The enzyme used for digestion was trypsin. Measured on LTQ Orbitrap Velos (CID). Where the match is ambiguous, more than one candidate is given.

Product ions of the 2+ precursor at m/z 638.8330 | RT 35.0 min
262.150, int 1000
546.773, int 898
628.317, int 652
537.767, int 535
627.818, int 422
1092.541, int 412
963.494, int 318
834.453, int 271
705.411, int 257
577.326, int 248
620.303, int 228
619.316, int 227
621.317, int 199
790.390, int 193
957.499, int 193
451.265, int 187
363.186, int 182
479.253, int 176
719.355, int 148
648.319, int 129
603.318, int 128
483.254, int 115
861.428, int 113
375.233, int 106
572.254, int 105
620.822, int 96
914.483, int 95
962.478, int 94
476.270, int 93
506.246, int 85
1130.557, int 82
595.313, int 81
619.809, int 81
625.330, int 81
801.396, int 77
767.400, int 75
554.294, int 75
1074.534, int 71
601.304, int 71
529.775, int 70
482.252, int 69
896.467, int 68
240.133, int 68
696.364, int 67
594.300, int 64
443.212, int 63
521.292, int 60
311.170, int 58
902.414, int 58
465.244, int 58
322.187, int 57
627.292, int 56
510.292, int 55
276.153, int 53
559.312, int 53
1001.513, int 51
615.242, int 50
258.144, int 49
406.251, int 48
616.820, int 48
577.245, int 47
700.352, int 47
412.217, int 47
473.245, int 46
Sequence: AIQ[Deamidated]EEKTLSEK - near certain, 99%
Cleavages seen: 10 of 10
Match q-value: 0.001
Precursor neutral mass: 1275.651 Da
Ions assigned: 546.77: y9++, 537.77: y9-H2O++, 1092.54: y9, 963.49: y8, 834.45: y7, 705.41: y6, 363.19: y3, 603.32: y10++, 572.25: b5, 914.48: b8, 476.27: y4, 1130.56: b10, 801.40: b7, 1074.53: y9-H2O, 482.25: y8++, 896.47: b8-H2O, 443.21: b4, 276.15: y2, 559.31: y5-H2O, 1001.51: b9, 258.14: y2-H2O, 700.35: b6, 473.25: y8-H2O++